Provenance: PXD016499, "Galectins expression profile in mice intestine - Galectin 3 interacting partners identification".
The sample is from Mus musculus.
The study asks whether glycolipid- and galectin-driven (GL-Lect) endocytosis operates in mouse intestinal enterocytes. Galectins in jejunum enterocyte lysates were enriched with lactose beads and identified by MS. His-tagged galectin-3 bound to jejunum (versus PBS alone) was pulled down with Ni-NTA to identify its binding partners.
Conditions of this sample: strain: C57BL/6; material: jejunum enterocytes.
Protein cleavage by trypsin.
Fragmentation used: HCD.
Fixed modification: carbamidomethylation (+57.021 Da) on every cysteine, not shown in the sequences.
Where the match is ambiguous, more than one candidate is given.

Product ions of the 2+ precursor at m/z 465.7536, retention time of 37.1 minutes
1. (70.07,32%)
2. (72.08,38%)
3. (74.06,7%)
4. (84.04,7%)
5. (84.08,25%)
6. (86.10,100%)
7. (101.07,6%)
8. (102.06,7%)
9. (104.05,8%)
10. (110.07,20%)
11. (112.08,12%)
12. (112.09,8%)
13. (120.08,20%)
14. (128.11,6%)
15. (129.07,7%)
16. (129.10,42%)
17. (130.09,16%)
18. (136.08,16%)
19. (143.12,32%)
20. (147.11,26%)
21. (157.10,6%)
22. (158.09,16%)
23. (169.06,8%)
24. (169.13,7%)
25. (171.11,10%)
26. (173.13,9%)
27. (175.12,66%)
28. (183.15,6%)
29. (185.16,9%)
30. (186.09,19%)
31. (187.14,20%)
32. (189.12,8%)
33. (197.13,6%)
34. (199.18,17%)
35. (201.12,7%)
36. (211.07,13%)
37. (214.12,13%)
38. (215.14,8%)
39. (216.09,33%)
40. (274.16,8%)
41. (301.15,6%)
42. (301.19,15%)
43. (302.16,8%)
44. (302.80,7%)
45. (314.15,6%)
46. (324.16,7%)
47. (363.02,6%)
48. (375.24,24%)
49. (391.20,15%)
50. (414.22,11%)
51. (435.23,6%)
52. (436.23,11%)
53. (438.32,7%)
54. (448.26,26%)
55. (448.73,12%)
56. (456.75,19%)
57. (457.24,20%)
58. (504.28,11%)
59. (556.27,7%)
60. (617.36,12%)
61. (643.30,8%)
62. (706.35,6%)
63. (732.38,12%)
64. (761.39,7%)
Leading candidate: (ac)-RDLESLR
Estimated confidence: likely, 80%
Alternatives: another sequence or form - unlikely, 20%
Neutral mass: 929.493 Da
Ion assignments:
- y1, 175.12
- y3, 375.24
- y4, 504.28
- y5, 617.36
- y6, 732.38
- b2, 314.15
- b4, 556.27
- b5, 643.30
- y1-NH3, 158.09
- p-H2O++, 456.75
- p-NH3++, 457.24
- immonium E-H2O, 84.04
- immonium L/I, 86.10
- immonium E, 102.06
- immonium R-NH3, 112.09